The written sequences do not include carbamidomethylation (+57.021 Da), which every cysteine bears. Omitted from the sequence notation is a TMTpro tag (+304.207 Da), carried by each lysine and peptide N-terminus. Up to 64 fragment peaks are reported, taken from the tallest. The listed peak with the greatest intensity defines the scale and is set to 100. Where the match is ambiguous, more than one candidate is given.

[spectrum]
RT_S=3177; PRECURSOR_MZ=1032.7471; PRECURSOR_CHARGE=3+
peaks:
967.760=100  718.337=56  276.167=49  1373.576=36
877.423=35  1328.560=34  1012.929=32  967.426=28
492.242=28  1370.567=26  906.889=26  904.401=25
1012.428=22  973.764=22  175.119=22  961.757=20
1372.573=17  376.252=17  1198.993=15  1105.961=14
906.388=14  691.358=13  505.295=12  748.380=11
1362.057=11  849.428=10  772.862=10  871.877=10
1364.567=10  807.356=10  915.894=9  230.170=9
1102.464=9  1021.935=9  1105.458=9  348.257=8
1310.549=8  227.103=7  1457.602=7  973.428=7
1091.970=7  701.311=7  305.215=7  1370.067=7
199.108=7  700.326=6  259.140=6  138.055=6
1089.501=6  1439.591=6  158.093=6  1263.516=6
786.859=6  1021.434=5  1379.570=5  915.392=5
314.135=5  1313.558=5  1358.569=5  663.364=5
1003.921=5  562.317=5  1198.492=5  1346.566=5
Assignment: AEGEGEPDS(ph)EREPES(ph)EGEPESETR, 99%
Modified residues: phosphorylation on S9 and phosphorylation on S15 | Formula: C111[13C]7H185N31[15N]2O60P2 | Monoisotopic mass: 3095.2090 Da | Precursor mass error: +3.4 ppm | Bonds covered: 12 of 23 | Protein: Transcription elongation factor A protein-like 2 (TCEAL2, Q9H3H9) | Residues: 100-123 | Taxon: Homo sapiens | Neutral mass: 3095.219 Da
Peak labels:
718.337  y6
276.167  y2
877.423  b6
1328.560  y12-H3PO4
492.242  y4
904.401  y8
175.119  y1
376.252  b1
691.358  b4
505.295  b2
748.380  b5
1362.057  b22-H3PO4(2+)
849.428  a6
871.877  y15-H3PO4(2+)
807.356  y14-H3PO4(2+)
1102.464  y10-H3PO4
348.257  a1
227.103  int(EP)
1457.602  y13-H3PO4
701.311  y6-NH3
305.215  whole tag
199.108  int(EP-CO)
700.326  y6-H2O
259.140  y2-NH3
1089.501  b8
158.093  y1-NH3
786.859  b12-H3PO4(2+)
314.135  int(PES)
663.364  a4
562.317  b3

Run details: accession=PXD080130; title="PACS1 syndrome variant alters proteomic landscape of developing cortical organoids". The sample was sourced from Homo sapiens. The sample: material: cortical organoids. Protein digestion was performed with trypsin. These are HCD spectra acquired on Orbitrap Fusion Lumos.